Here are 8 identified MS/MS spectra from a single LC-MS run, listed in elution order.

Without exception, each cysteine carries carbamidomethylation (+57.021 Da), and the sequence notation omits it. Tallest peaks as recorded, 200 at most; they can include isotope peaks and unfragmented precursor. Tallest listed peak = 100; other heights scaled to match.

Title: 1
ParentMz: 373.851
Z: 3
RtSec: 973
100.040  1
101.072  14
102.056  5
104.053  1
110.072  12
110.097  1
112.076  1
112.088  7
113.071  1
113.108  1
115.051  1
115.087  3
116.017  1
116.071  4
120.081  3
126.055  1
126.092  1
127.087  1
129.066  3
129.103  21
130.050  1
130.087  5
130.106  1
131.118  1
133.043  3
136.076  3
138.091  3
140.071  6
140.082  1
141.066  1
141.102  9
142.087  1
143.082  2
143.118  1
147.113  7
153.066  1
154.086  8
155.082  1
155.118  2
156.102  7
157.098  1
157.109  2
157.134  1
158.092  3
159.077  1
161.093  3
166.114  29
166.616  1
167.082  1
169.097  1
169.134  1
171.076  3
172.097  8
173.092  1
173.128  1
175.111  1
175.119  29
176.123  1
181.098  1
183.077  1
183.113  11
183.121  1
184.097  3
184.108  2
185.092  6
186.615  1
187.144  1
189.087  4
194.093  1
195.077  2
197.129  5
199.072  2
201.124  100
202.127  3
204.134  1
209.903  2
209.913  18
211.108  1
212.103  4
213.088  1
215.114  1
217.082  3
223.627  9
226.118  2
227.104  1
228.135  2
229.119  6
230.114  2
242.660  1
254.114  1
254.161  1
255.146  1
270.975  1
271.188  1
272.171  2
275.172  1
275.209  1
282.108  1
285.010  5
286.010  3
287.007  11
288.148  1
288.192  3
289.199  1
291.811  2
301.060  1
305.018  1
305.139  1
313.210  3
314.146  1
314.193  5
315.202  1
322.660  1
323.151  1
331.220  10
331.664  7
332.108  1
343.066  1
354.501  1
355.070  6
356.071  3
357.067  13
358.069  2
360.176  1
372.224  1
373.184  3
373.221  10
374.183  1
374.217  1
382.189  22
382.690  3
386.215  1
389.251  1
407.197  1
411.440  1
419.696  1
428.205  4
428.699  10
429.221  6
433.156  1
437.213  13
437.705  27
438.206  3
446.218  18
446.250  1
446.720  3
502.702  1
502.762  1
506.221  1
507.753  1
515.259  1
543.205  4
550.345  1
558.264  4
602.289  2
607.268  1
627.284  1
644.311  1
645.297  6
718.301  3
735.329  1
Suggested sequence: DLQTSEDRR
Estimated confidence: 0.99
Other contenders: none close
Molecular formula: C43H74N16O19; Matched intensity: 54%; Bonds covered: 8 of 8; Order not fixed by the main ion series: none
Labelled peaks: a2 at 201.124; y1 at 175.119; y2²⁺ at 166.114; y7-NH3²⁺ at 437.705; y6²⁺ at 382.189; y7²⁺ at 446.218; immonium Q at 101.072; y7-H2O²⁺ at 437.213; y2 at 331.220; y3²⁺ at 223.627; immonium R-NH3 at 112.088; y5²⁺ at 331.664; b2 at 229.119; y3-NH3 at 429.221; y5-NH3 at 645.297; y2-NH3 at 314.193; immonium E at 102.056; internal-TS at 189.087; y4-NH3 at 558.264; internal-QT-H2O at 212.103; y1-NH3 at 158.092; internal-TS-H2O at 171.076; internal-SE at 217.082; y6²⁺ M+1 at 382.690; y7²⁺ M+1 at 446.720; y2-H2O at 313.210; a2 M+1 at 202.127; internal-TS-CO at 161.093; y7-NH3²⁺ M+1 at 438.206; y1-H2O at 157.109; internal-QT at 230.114; internal-SE-H2O at 199.072; y5-H2O at 644.311; b2-H2O at 211.108; y3 at 446.250; y4²⁺ at 288.148; y5-H2O²⁺ at 322.660; y3-NH3²⁺ at 215.114; y2²⁺ M+1 at 166.616; y1 M+1 at 176.123; y8²⁺ at 502.762; y5-NH3²⁺ at 323.151; internal-SED at 332.108; internal-TSED at 433.156

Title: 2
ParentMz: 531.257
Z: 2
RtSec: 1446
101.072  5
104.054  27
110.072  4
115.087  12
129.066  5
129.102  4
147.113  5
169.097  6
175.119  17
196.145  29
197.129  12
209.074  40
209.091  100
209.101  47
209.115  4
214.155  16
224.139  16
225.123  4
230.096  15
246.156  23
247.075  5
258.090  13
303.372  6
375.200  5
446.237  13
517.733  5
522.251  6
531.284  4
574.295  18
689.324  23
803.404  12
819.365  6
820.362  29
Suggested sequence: QLMDQAEAR
Estimated confidence: 0.99
Other contenders: none close
Molecular formula: C42H72N14O16S; Matched intensity: 38%; Bonds covered: 7 of 8; Order not fixed by the main ion series: Q1-L2
Labelled peaks: y7 at 820.362; immonium M at 104.054; y2 at 246.156; y6 at 689.324; y5 at 574.295; y1 at 175.119; a2 at 214.155; b2-H2O at 224.139; y4 at 446.237; p-H2O²⁺ at 522.251; y3 at 375.200; a1 at 101.072; b2-NH3 at 225.123

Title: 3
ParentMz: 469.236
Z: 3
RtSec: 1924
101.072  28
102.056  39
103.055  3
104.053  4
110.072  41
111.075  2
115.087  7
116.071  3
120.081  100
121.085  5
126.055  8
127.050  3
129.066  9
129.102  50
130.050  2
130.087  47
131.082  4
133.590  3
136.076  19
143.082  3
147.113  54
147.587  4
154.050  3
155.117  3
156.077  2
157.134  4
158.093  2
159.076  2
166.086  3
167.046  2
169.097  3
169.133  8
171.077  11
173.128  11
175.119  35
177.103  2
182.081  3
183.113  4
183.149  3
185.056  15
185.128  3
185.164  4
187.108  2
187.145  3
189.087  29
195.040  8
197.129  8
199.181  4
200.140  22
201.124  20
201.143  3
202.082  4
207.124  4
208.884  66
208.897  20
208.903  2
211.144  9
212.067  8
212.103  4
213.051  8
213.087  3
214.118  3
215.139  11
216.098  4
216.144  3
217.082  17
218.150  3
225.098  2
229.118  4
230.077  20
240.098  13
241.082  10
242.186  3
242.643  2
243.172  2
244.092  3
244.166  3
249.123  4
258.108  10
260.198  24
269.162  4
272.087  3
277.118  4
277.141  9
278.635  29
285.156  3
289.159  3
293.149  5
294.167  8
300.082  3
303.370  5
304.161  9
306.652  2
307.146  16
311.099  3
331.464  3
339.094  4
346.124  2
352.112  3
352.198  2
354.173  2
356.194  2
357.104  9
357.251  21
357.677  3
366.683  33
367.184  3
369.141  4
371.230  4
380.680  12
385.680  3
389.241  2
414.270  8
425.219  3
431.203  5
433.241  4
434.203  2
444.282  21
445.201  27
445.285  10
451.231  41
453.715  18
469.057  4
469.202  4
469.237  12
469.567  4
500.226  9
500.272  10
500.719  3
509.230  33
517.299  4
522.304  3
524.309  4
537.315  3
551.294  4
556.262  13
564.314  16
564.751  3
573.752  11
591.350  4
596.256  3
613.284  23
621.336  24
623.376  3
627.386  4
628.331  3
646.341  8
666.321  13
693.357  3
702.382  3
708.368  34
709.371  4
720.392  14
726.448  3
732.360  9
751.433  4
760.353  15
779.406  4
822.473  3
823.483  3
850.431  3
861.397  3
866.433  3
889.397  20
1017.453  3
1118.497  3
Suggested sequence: HRFDGFEQELK
Estimated confidence: 0.99
Other contenders: none close
Molecular formula: C63H92N18O19; Matched intensity: 42%; Bonds covered: 8 of 10; Order not fixed by the main ion series: H1-R2, F3-D4
Labelled peaks: immonium F at 120.081; y1 at 147.113; y1-H2O at 129.102; y1-NH3 at 130.087; immonium H at 110.072; immonium E at 102.056; b8²⁺ at 509.230; b4²⁺ at 278.635; immonium Q at 101.072; b7²⁺ at 445.201; y2 at 260.198; b5 at 613.284; b7 at 889.397; b5²⁺ at 307.146; b6 at 760.353; b4 at 556.262; b6²⁺ at 380.680; p³⁺ at 469.237; b9²⁺ at 573.752; y4-NH3 at 500.272; a6 at 732.360; b8-H2O²⁺ at 500.226; b2-NH3 at 277.141; b2 at 294.167; y5 at 646.341; immonium F M+1 at 121.085; b2²⁺ at 147.587; y3-H2O at 371.230; p³⁺ M+1 at 469.567; y4 at 517.299; b5-NH3 at 596.256; y2-H2O at 242.186; y5-H2O at 628.331; b8 at 1017.453; a7 at 861.397; b9-H2O²⁺ at 564.751; b8-NH3²⁺ at 500.719; y7 at 850.431; y3 at 389.241; y2-NH3 at 243.172; immonium H M+1 at 111.075

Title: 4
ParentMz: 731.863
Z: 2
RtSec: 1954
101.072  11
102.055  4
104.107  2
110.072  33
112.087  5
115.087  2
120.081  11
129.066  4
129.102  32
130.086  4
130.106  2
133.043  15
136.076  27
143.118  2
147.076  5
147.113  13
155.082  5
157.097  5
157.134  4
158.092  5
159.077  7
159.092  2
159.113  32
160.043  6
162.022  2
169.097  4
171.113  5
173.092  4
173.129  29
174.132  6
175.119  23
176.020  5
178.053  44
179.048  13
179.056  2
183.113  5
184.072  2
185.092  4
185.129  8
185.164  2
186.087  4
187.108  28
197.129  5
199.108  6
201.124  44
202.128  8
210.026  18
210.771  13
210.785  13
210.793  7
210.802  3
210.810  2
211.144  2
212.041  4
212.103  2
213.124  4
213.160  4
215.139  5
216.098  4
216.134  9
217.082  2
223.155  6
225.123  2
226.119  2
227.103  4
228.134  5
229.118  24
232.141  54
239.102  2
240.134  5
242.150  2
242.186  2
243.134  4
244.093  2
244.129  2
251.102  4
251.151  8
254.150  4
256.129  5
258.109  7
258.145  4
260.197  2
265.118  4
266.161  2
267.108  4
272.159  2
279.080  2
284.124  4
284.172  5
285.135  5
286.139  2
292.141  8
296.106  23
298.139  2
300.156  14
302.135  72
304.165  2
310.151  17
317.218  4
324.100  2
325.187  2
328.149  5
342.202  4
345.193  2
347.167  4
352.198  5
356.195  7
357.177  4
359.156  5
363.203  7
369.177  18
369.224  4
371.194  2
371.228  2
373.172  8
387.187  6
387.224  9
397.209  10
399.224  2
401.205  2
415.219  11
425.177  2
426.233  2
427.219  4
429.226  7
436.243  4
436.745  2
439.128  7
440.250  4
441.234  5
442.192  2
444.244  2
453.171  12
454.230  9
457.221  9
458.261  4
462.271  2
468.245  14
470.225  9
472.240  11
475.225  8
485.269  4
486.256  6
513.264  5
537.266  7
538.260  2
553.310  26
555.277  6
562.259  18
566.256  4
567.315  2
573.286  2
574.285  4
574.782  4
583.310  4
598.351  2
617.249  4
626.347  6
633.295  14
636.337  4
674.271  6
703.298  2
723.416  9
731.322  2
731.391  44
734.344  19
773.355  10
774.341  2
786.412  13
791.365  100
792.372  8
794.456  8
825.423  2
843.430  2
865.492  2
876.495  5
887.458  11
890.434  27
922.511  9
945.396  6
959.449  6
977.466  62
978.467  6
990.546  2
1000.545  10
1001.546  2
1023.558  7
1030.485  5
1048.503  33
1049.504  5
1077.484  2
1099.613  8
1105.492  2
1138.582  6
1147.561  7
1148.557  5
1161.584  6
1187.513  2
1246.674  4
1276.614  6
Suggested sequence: SVDLASVGTASGADGR
Estimated confidence: 0.99
Other contenders: none close
Molecular formula: C58H99N19O25; Matched intensity: 48%; Bonds covered: 13 of 15; Order not fixed by the main ion series: S1-V2, G12-A13
Labelled peaks: y9 at 791.365; b3 at 302.135; y11 at 977.466; y2 at 232.141; internal-DL-CO at 201.124; y12 at 1048.503; a2 at 159.113; internal-VG-CO at 129.102; b2 at 187.108; y10 at 890.434; internal-DL at 229.118; y1 at 175.119; y8 at 734.344; y6 at 562.259; internal-DLA at 300.156; b5-H2O at 468.245; y7 at 633.295; internal-GA-CO at 101.072; b4 at 415.219; y9-H2O at 773.355; b4-H2O at 397.209; y5-H2O at 457.221; a4 at 387.224; internal-DL-CO M+1 at 202.128; y5 at 475.225; internal-LA at 185.129; y9 M+1 at 792.372; internal-AS at 159.077; internal-DLAS at 387.187; b6-H2O at 555.277; y11 M+1 at 978.467; y14 at 1276.614; b5 at 486.256; y11-H2O at 959.449; y13 at 1161.584; internal-VG at 157.097; y12-H2O at 1030.485; y12 M+1 at 1049.504; internal-TA-H2O at 155.082; y1-NH3 at 158.092; immonium R-NH3 at 112.087; internal-ASV-H2O at 240.134; internal-GA at 129.066; b3-H2O at 284.124; a5 at 458.261; internal-LAS-H2O at 254.150; internal-ASG at 216.098; internal-TA at 173.092; internal-LA-CO at 157.134; b2-H2O at 169.097; y3 at 347.167; internal-ASV at 258.145; internal-SVG-H2O at 226.119; internal-VDLA at 399.224; b6 at 573.286; internal-GAD at 244.093; internal-LAS at 272.159; y9-NH3 at 774.341; internal-SVG at 244.129; internal-LASV at 371.228; internal-VG-CO M+1 at 130.106

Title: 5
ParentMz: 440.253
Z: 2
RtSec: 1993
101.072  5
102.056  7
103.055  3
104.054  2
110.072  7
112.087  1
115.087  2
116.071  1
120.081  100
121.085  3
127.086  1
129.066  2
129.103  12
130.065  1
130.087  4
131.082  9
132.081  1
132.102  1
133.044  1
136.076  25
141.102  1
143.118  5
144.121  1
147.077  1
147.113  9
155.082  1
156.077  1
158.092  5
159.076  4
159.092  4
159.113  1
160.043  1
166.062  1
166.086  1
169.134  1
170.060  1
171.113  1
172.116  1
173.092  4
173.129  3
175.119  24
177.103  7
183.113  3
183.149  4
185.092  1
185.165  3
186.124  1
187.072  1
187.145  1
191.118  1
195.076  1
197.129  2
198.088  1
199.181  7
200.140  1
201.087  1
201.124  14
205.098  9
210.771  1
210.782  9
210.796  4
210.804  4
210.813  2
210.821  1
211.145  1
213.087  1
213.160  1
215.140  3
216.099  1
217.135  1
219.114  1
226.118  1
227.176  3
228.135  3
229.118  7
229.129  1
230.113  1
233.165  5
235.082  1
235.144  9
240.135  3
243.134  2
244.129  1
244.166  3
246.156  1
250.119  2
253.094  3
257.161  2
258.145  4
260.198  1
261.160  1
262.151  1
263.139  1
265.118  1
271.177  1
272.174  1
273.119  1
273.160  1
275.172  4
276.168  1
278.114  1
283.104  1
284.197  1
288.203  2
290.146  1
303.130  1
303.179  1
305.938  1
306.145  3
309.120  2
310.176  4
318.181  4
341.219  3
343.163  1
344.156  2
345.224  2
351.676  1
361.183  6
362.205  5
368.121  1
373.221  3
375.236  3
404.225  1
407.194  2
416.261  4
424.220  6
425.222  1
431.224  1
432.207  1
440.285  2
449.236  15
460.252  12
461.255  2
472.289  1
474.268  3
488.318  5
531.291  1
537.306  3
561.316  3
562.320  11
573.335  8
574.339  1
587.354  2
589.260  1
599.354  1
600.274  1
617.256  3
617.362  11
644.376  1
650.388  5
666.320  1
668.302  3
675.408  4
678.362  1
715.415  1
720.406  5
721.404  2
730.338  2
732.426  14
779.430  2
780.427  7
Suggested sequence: FGLISSQK
Estimated confidence: 0.99
Other contenders: none close
Molecular formula: C40H66N10O12; Matched intensity: 36%; Bonds covered: 7 of 7; Order not fixed by the main ion series: none
Labelled peaks: immonium F at 120.081; y4 at 449.236; y7 at 732.426; y1-H2O at 129.103; y5 at 562.320; b2 at 205.098; y1 at 147.113; a2 at 177.103; immonium Q at 101.072; y3 at 362.205; y6 at 675.408; y1-NH3 at 130.087; b3 at 318.181; y2-NH3 at 258.145; y2 at 275.172; immonium F M+1 at 121.085; y2-H2O at 257.161; internal-GLI at 284.197; y4-NH3 at 432.207; y4-H2O at 431.224; internal-SSQ at 303.130

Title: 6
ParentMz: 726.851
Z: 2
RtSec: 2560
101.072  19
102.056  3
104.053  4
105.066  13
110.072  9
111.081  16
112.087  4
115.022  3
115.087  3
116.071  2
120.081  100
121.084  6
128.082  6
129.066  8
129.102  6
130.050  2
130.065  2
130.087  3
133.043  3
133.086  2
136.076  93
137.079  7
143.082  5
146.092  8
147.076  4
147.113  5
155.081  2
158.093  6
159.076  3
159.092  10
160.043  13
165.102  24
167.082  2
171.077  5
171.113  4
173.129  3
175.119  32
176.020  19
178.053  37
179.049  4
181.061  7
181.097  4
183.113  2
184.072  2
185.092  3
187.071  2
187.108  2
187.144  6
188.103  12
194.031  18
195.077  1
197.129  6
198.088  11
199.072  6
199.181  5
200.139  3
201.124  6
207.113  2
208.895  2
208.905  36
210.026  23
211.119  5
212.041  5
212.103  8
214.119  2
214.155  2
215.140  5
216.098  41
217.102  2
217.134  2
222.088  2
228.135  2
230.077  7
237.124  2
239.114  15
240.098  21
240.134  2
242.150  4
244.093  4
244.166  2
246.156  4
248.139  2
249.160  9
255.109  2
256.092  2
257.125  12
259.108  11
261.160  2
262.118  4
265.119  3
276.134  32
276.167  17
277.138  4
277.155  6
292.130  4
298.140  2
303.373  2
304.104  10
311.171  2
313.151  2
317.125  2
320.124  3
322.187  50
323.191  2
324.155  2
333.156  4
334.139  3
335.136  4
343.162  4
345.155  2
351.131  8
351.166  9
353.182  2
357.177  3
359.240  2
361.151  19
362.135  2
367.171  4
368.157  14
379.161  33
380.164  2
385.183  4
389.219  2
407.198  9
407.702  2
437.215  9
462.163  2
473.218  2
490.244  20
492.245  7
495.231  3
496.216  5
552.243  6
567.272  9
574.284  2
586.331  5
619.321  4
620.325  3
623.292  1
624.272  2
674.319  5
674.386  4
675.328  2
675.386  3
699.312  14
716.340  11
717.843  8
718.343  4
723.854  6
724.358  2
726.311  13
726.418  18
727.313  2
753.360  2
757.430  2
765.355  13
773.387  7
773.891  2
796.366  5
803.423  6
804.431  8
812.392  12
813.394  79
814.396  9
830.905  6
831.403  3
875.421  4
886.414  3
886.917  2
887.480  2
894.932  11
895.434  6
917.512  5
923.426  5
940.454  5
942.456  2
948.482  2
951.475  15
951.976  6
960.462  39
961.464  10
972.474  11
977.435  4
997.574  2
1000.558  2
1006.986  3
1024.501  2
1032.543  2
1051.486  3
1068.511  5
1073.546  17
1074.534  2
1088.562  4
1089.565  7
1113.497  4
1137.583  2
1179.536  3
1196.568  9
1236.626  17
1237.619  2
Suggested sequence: QQQQQLFDDFR
Estimated confidence: 0.99
Other contenders: none close
Molecular formula: C63H93N19O21; Matched intensity: 23%; Bonds covered: 9 of 10; Order not fixed by the main ion series: none
Labelled peaks: immonium F at 120.081; y2 at 322.187; y1 at 175.119; b2-NH3 at 240.098; a1 at 101.072; b2-H2O at 239.114; y5 at 699.312; b3-NH3 at 368.157; b2 at 257.125; y6 at 812.392; y3 at 437.215; y9 at 1196.568; p-H2O²⁺ at 717.843; immonium F M+1 at 121.084; y1-NH3 at 158.093; y4 at 552.243; y7-NH3 at 923.426; y8 at 1068.511; y7 at 940.454; b4-NH3 at 496.216; b9-H2O at 1113.497; immonium R-NH3 at 112.087; b3-H2O at 367.171; p-H2O²⁺ M+1 at 718.343; b3 at 385.183; y9-NH3 at 1179.536; y8-NH3 at 1051.486; b4-H2O at 495.231; y2 M+1 at 323.191; b5-NH3 at 624.272; internal-QLF at 389.219; b5-H2O at 623.292

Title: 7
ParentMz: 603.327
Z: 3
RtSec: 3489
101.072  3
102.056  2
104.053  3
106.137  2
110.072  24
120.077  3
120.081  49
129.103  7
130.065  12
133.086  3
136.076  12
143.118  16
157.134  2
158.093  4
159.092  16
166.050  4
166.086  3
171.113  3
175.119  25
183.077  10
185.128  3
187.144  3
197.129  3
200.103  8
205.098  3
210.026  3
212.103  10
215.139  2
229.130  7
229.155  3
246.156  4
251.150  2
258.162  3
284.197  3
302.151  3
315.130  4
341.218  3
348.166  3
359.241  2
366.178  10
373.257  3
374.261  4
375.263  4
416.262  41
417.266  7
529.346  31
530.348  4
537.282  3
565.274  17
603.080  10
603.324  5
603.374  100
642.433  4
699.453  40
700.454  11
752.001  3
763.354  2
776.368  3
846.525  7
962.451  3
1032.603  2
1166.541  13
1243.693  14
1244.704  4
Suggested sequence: AQDLHPNWFGILGIAR
Estimated confidence: 0.99
Other contenders: none close
Molecular formula: C84H126N24O21; Matched intensity: 68%; Bonds covered: 12 of 15; Order not fixed by the main ion series: A1-Q2, L4-H5, P6-N7
Labelled peaks: immonium F at 120.081; y4 at 416.262; y7 at 699.453; y5 at 529.346; y1 at 175.119; immonium H at 110.072; b5 at 565.274; internal-GI-CO at 143.118; immonium W at 159.092; y11 at 1243.693; b10 at 1166.541; y7 M+1 at 700.454; b2-NH3 at 183.077; internal-PN at 212.103; internal-DLH at 366.178; b2 at 200.103; y4 M+1 at 417.266; y2-NH3 at 229.130; y8 at 846.525; p³⁺ at 603.324; y6 at 642.433; y2 at 246.156; y1-NH3 at 158.093; b3 at 315.130; y5 M+1 at 530.348; y11 M+1 at 1244.704; b8 at 962.451; internal-GI at 171.113; b7 at 776.368; a5 at 537.282; immonium Q at 101.072; internal-GILG at 341.218; internal-IA at 185.128; internal-FG at 205.098; internal-GIL at 284.197; y9 at 1032.603; y3 at 359.241; internal-LH at 251.150; internal-IA-CO at 157.134

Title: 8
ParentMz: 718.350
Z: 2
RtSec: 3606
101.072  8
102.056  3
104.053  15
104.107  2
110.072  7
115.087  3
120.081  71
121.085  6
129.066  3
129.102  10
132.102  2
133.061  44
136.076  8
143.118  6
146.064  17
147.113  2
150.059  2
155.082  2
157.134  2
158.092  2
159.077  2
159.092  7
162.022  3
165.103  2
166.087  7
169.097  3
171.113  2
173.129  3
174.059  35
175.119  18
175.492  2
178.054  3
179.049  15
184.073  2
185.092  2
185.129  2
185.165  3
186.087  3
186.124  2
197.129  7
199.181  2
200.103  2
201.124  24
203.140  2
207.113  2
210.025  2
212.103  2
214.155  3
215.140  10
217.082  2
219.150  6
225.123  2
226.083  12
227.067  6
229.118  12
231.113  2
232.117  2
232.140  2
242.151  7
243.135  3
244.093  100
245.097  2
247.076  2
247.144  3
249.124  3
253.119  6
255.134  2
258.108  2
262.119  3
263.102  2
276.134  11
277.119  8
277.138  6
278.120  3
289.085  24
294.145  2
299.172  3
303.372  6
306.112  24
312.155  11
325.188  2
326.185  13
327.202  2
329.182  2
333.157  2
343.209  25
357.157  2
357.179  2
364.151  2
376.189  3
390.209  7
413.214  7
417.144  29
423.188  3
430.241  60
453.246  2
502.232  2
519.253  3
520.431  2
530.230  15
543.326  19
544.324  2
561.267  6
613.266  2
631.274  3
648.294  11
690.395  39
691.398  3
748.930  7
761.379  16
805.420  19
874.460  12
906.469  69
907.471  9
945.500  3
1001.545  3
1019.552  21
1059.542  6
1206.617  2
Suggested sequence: [Acetyl]-MDQITDFISPAR
Estimated confidence: 0.99
Other contenders: none close
Molecular formula: C62H98N16O21S; Matched intensity: 64%; Bonds covered: 10 of 11; Protein match: Protein transport protein Sec61 subunit gamma (BOX15_Mlig007510g1, A0A267ECV8); Order not fixed by the main ion series: P10-A11
Labelled peaks: internal-DQ at 244.093; immonium F at 120.081; y8 at 906.469; y4 at 430.241; y6 at 690.395; b1 at 174.059; b3 at 417.144; y3 at 343.209; b2 at 289.085; internal-IS at 201.124; y9 at 1019.552; y7 at 805.420; y5 at 543.326; y1 at 175.119; a1 at 146.064; b4 at 530.230; immonium M at 104.053; y3-NH3 at 326.185; internal-IT at 215.140; y8 M+1 at 907.471; immonium Q at 101.072; internal-QI at 242.151; internal-IT-H2O at 197.129; y4-NH3 at 413.214; immonium F M+1 at 121.085; y9-H2O at 1001.545; internal-IS-CO at 173.129; internal-QI-CO at 214.155; y6 M+1 at 691.398; b5 at 631.274; internal-PA at 169.097; a4 at 502.232; internal-DQ M+1 at 245.097; internal-DF at 263.102; internal-DQI at 357.179; internal-TDF at 364.151; y5 M+1 at 544.324; internal-SP at 185.092; y1-NH3 at 158.092; b5-H2O at 613.266; internal-TD at 217.082
Apparently also in the isolation window: DLFNALLEESAGR (2+, m/z 717.87): b2 at 229.118; y2 at 232.140; b3 at 376.189; y4 at 390.209; y5 at 519.253; b5 at 561.267; y6 at 648.294; y7 at 761.379; y8 at 874.460; y9 at 945.500; y10 at 1059.542; y11 at 1206.617

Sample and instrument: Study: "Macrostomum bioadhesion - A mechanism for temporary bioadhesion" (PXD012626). Derived from Macrostomum lignano. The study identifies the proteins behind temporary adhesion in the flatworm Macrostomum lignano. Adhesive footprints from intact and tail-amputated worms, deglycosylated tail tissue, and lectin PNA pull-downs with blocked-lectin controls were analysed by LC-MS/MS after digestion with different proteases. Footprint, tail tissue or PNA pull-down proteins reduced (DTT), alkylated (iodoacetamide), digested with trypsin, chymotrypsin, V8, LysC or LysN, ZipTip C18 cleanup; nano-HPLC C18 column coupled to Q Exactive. Recorded for this sample: strain: DV1; material: tail tissue; extract: deglycosylated. Proteolysis: trypsin. Instrument and fragmentation method: Q Exactive, HCD.